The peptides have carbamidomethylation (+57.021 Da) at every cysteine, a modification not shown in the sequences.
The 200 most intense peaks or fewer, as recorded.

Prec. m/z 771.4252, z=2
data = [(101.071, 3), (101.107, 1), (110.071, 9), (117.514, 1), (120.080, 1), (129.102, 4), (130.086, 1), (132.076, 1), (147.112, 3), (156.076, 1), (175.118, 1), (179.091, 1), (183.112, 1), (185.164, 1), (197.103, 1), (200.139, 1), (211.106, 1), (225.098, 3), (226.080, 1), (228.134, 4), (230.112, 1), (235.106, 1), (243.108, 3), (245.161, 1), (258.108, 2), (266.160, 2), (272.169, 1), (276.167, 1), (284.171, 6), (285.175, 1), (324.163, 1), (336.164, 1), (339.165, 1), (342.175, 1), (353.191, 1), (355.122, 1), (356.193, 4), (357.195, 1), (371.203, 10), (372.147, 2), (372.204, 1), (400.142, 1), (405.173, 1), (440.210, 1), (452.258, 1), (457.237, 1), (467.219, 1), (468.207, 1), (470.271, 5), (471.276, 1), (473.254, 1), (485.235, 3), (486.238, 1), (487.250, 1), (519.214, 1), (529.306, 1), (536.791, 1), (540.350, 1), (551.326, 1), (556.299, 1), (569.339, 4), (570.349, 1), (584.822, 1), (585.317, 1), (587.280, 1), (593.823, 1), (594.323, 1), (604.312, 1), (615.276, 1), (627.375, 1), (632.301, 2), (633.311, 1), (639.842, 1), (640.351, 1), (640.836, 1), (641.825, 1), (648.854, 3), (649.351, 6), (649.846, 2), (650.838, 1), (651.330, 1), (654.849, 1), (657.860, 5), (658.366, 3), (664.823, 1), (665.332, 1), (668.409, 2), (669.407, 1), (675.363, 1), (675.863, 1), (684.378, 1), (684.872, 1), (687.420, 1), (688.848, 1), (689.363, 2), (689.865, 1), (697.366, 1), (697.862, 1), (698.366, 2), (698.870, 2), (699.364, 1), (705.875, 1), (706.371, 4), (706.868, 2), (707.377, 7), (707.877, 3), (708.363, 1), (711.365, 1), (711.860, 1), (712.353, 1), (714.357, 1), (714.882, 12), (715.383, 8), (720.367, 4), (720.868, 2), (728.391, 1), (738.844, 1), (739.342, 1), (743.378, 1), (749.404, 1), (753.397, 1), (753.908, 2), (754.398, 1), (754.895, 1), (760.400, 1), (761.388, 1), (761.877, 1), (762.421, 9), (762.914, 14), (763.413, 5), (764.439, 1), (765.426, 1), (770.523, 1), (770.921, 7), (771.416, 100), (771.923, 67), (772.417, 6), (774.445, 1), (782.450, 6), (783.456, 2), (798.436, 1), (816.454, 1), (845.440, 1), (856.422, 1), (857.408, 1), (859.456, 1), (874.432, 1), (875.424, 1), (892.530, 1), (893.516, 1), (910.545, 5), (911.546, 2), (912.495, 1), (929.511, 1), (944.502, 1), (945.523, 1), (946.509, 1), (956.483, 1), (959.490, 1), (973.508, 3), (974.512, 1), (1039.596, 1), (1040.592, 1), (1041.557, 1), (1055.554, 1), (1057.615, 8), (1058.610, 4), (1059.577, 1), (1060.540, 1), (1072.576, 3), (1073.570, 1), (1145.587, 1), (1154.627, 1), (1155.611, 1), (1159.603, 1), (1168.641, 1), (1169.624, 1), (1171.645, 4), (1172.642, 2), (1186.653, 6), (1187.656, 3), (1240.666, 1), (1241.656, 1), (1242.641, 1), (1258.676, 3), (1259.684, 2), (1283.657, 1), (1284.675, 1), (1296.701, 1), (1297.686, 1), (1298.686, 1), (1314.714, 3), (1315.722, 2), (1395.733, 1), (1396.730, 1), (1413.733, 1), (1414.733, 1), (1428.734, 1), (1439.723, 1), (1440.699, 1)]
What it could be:
1) INQEFKNVVVSHK	0.99
PTMs: none | Chemical formula: C69H112N20O20 | Mass error: -0.2 ppm | Explained intensity: 49% | Residues whose order the peaks leave open: none
Peak assignments: imm Q 101.071, imm K 101.107, imm H 110.071, imm F 120.080, y1-H2O 129.102, y1-NH3 130.086, y1 147.112, int. SH-CO 197.103, a2 200.139, b2-NH3 211.106, int. SH 225.098, b2 228.134, int. QE-CO 230.112, int. NQ 243.108, int. QE 258.108, y2-H2O 266.160, int. FK 276.167, y2 284.171, y2 M+1 285.175, int. VSH 324.163, b3-NH3 339.165, y3-H2O 353.191, b3 356.193, b3 M+1 357.195, y3 371.203, int. NQE 372.147, y3 M+1 372.204, int. QEF 405.173, y4-H2O 452.258, a4 457.237, b4-H2O 467.219, b4-NH3 468.207, y4 470.271, y4 M+1 471.276, b4 485.235, b4 M+1 486.238, y9^2 529.306, b9^2 536.791, y5-H2O 551.326, y5 569.339, y10-H2O^2 584.822, b5-NH3 615.276, b5 632.301, y11-H2O^2 648.854, y11-NH3^2 649.351, y11-NH3^2 M+1 649.846, y11^2 657.860, y11^2 M+1 658.366, y6 668.409, y6 M+1 669.407, b12-H2O^2 689.363, b12-H2O^2 M+1 689.865, b12^2 698.366, b12^2 M+1 698.870, y12-H2O^2 705.875, y12-NH3^2 706.371, y12-NH3^2 M+1 706.868, y12^2 714.882, y12^2 M+1 715.383, b6 760.400, parent-H2O^2 762.421, parent-NH3^2 762.914, parent-NH3^2 M+1 763.413, y7-H2O 764.439, y7-NH3 765.426, y7 782.450, y7 M+1 783.456, b7-H2O 856.422, b7-NH3 857.408, b7 874.432, y8-H2O 892.530, y8-NH3 893.516, y8 910.545, y8 M+1 911.546, b8-NH3 956.483, b8 973.508, b8 M+1 974.512, y9-H2O 1039.596, y9-H2O M+1 1040.592, b9-NH3 1055.554, y9 1057.615, y9 M+1 1058.610, b9 1072.576, b9 M+1 1073.570, b10-NH3 1154.627, y10-H2O 1168.641, y10-NH3 1169.624, b10 1171.645, b10 M+1 1172.642, y10 1186.653, y10 M+1 1187.656, b11-H2O 1240.666, b11 1258.676, b11 M+1 1259.684, y11-H2O 1296.701, y11-NH3 1297.686, y11-NH3 M+1 1298.686, y11 1314.714, y11 M+1 1315.722, b12 1395.733, b12 M+1 1396.730

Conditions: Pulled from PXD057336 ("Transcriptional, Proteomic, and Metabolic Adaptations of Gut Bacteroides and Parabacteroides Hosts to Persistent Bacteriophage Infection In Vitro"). Digest: trypsin. These are HCD spectra acquired on Orbitrap Exploris 480.